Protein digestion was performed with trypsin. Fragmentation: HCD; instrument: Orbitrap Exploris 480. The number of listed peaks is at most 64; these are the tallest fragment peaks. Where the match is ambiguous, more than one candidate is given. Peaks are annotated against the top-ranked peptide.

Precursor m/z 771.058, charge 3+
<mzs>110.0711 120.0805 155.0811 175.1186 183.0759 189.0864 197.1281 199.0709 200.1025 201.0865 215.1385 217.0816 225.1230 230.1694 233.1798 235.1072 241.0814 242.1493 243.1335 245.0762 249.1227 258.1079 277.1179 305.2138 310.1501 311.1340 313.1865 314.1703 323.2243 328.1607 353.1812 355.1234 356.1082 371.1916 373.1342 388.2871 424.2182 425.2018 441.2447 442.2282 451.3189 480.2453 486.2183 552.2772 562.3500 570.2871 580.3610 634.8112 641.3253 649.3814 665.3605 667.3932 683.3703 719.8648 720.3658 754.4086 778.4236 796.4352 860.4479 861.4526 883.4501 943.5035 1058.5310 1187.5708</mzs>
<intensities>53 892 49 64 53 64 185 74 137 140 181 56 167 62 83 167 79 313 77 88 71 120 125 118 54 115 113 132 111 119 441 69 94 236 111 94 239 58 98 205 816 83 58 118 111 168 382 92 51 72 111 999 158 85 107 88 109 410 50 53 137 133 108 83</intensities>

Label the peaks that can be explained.
* 120.0805 = imm F
* 183.0759 = int AE-H2O
* 189.0864 = int ES-CO
* 199.0709 = int ES-H2O
* 200.1025 = int QA
* 201.0865 = int AE
* 215.1385 = a(2)
* 217.0816 = int ES
* 225.1230 = b(2)-H2O
* 242.1493 = int LQ
* 243.1335 = b(2)
* 245.0762 = int ED
* 249.1227 = int FE-CO
* 258.1079 = int QE
* 277.1179 = int FE
* 305.2138 = intact tag
* 313.1865 = int LQA
* 314.1703 = int IAE
* 328.1607 = int QAQ
* 353.1812 = b(3)-H2O
* 355.1234 = int QED-H2O
* 371.1916 = b(3)
* 373.1342 = int QED
* 424.2182 = b(4)-H2O
* 425.2018 = b(4)-NH3
* 441.2447 = int LQAQ
* 442.2282 = b(4)
* 451.3189 = y(1)
* 486.2183 = int LQED
* 552.2772 = b(5)-H2O
* 562.3500 = y(2)-H2O
* 570.2871 = b(5)
* 580.3610 = y(2)
* 649.3814 = y(3)-H2O
* 665.3605 = b(6)-H2O
* 667.3932 = y(3)
* 683.3703 = b(6)
* 754.4086 = b(7)
* 778.4236 = y(4)-H2O
* 796.4352 = y(4)
* 883.4501 = b(8)
* 943.5035 = y(5)
* 1058.5310 = y(6)
* 1187.5708 = y(7)

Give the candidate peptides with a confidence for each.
{"ELQAQIAELQEDFESEK(tmtpro)": "secure"}

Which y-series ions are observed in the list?
y1, y2, y3, y4, y5, y6 and y7.

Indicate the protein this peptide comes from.
Myosin-10 (MYH10, P35580), residues 1115 to 1131.